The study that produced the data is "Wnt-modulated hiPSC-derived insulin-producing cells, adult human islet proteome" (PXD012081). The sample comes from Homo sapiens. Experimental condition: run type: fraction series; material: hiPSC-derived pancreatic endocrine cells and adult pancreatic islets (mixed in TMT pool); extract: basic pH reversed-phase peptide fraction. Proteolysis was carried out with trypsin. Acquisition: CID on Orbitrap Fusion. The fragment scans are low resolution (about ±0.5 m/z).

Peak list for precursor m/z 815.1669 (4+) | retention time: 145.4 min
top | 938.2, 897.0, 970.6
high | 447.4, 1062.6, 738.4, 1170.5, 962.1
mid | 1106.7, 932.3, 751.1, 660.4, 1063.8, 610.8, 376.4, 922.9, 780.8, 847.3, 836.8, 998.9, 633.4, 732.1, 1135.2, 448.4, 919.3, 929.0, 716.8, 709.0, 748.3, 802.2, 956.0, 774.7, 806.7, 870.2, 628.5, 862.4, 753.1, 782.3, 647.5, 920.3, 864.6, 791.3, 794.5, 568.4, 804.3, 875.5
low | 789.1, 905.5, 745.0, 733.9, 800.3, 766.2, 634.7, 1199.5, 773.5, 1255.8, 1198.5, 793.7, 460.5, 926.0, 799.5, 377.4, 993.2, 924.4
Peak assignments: 376.4 [y1] | 447.4 [y2] | 633.4 [y3] | 610.8 [b9++] | 716.8 [b11++] | 897.0 [b14++] | 970.6 [b15++] | 998.9 [b16++] | 1106.7 [b18++] | 1135.2 [b19++] | 1170.5 [b20++] | 1199.5 [b21++] | 377.4 [y1 13C] | 448.4 [y2 13C]
Possible peptides:
1. (tmt)-SGPFGQIFRPDN(deam)FVFGQSGAGNNWAK(tmt) (speculative)
2. (tmt)-SGPFGQ(deam)IFRPDNFVFGQSGAGNNWAK(tmt) (speculative)
3. (tmt)-SGPFGQIFRPDNFVFGQSGAGNN(deam)WAK(tmt) (speculative)
Neutral mass: 3256.638 Da